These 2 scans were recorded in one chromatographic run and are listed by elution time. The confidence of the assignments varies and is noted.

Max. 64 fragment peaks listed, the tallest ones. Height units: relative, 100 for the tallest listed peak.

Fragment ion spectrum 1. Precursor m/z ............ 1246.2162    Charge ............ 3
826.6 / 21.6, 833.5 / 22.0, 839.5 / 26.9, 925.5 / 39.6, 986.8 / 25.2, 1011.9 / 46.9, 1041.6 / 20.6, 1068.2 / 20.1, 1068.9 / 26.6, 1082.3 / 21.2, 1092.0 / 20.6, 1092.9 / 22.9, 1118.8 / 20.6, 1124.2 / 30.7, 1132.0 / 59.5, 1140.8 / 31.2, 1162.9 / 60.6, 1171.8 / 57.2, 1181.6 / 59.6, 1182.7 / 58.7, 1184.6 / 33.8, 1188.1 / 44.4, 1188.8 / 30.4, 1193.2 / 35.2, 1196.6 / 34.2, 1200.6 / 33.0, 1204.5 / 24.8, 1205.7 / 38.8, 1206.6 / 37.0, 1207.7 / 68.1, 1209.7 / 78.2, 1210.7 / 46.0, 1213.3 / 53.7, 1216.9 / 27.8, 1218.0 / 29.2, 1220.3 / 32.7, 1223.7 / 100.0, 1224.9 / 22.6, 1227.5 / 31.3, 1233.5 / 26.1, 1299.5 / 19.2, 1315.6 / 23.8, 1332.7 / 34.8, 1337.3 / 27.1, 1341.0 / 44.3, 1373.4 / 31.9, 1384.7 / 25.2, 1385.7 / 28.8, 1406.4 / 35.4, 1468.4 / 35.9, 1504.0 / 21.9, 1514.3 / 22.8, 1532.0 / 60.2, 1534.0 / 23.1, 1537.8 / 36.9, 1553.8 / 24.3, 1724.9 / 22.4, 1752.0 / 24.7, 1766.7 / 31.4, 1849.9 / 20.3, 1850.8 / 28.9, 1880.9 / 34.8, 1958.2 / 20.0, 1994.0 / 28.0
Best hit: no reliable match
Measured neutral mass: 3735.627 Da

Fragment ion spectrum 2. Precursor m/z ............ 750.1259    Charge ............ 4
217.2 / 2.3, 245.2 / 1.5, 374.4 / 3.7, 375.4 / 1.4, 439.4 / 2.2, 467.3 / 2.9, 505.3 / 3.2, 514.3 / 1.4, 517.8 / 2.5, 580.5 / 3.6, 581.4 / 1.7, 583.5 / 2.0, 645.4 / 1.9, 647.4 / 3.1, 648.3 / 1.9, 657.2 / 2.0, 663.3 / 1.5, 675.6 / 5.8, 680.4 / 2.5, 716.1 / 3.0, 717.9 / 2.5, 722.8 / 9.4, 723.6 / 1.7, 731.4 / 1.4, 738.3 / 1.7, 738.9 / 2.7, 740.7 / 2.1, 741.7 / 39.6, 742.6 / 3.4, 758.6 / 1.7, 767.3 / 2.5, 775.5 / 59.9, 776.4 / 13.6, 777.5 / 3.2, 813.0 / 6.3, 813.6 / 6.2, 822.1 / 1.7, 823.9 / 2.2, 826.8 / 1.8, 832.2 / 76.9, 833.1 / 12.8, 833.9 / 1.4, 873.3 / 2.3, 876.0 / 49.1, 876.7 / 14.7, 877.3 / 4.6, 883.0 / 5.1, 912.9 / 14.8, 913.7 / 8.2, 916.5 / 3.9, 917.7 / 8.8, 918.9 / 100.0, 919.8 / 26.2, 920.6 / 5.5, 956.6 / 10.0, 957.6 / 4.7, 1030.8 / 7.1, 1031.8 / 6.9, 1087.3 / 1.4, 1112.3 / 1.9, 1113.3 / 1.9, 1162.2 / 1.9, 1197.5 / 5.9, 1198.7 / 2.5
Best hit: not identified
Measured neutral mass: 2996.474 Da

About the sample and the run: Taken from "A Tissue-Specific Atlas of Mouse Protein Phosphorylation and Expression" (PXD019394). The biological material was derived from Mus musculus. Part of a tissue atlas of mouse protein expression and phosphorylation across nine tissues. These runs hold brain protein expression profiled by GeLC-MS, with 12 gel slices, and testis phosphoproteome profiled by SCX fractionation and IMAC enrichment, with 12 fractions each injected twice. Recorded for this sample: run type: fraction series; material: brain; extract: whole proteome, in-gel tryptic digest; fraction: 7. Peptides were generated by digestion with trypsin. Spectra from LTQ Orbitrap, fragmentation method CID. Expect fragment mass errors of up to 0.5 m/z.